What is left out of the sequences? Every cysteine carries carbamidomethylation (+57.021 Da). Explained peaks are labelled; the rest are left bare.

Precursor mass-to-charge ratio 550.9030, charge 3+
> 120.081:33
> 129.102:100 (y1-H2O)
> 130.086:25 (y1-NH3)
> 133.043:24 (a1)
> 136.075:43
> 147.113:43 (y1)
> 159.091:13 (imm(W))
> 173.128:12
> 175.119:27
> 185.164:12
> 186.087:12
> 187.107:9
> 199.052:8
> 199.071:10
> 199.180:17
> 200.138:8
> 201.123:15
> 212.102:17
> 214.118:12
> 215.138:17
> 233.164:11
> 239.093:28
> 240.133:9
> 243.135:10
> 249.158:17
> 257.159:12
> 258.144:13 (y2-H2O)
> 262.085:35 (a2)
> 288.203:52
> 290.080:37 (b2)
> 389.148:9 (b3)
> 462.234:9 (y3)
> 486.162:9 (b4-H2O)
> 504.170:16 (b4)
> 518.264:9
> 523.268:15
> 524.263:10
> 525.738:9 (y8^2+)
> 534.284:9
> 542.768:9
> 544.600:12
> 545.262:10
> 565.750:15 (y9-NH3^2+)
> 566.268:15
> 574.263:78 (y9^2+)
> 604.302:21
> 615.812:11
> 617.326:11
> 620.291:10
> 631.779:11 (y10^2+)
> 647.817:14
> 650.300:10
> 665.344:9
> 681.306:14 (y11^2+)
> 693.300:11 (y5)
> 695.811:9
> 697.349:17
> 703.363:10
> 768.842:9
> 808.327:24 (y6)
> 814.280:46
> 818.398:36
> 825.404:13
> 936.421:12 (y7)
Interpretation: CEVDPNKDCAWEK
How sure: 99%
Lower-ranked matches: none in contention
Elemental formula: C68H103N19O25S2; Bond coverage: 9 of 12; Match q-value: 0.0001; Precursor neutral mass: 1649.687 Da

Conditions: Enzyme used for proteolysis: trypsin.